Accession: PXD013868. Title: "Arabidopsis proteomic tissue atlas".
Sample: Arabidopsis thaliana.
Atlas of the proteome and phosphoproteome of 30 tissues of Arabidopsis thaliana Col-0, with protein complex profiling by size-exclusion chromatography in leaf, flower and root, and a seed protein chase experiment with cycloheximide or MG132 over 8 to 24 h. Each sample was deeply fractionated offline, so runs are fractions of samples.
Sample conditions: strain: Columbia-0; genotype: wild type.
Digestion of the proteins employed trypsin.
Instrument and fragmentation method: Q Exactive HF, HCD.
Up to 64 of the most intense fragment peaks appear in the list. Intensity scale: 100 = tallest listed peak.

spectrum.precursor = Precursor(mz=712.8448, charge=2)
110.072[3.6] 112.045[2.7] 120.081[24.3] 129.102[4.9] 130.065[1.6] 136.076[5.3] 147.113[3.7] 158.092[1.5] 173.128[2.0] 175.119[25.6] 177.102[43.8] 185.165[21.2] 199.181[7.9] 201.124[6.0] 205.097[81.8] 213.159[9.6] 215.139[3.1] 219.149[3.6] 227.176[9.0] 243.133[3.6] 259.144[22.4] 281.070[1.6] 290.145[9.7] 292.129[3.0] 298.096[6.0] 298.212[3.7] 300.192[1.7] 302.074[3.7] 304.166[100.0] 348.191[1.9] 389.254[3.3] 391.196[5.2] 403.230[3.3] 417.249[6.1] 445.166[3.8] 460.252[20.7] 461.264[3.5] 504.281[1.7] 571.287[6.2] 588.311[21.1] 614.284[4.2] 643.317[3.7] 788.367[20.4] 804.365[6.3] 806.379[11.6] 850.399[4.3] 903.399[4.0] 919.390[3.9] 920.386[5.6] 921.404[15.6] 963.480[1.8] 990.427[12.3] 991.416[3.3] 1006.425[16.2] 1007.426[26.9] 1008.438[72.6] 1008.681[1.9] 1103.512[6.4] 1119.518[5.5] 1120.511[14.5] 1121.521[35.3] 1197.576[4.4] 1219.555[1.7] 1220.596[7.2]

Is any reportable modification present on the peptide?
Yes, the following: dioxidation on W7.

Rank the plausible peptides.
GFVISDW[Dioxidation]QGIDR
Confidence: 90%
Next best: n/a

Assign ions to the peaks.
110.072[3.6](?) 112.045[2.7](?) 120.081[24.3](immonium F) 129.102[4.9](?) 130.065[1.6](?) 136.076[5.3](?) 147.113[3.7](?) 158.092[1.5](y1-NH3) 173.128[2.0](internal IS-CO) 175.119[25.6](y1) 177.102[43.8](a2) 185.165[21.2](internal VI-CO) 199.181[7.9](?) 201.124[6.0](internal IS) 205.097[81.8](b2) 213.159[9.6](internal VI) 215.139[3.1](?) 219.149[3.6](?) 227.176[9.0](?) 243.133[3.6](?) 259.144[22.4](?) 281.070[1.6](?) 290.145[9.7](y2) 292.129[3.0](?) 298.096[6.0](?) 298.212[3.7](?) 300.192[1.7](internal VIS) 302.074[3.7](?) 304.166[100.0](b3) 348.191[1.9](?) 389.254[3.3](a4) 391.196[5.2](?) 403.230[3.3](y3) 417.249[6.1](b4) 445.166[3.8](?) 460.252[20.7](y4) 461.264[3.5](?) 504.281[1.7](b5) 571.287[6.2](y5-NH3) 588.311[21.1](y5) 614.284[4.2](?) 643.317[3.7](?) 788.367[20.4](y6-H2O) 804.365[6.3](?) 806.379[11.6](y6) 850.399[4.3](?) 903.399[4.0](y7-H2O) 919.390[3.9](?) 920.386[5.6](?) 921.404[15.6](y7) 963.480[1.8](?) 990.427[12.3](y8-H2O) 991.416[3.3](y8-NH3) 1006.425[16.2](?) 1007.426[26.9](?) 1008.438[72.6](y8) 1008.681[1.9](?) 1103.512[6.4](y9-H2O) 1119.518[5.5](?) 1120.511[14.5](?) 1121.521[35.3](y9) 1197.576[4.4](?) 1219.555[1.7](?) 1220.596[7.2](y10)

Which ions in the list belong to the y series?
y1, y2, y3, y4, y5, y6, y7, y8, y9 and y10.

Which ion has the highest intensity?
The signal at m/z 304.166 corresponds to b3, namely the first 3 residues (GFV), charge 1+.

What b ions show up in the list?
b2, b3, b4 and b5.

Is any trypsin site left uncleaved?
Zero missed sites.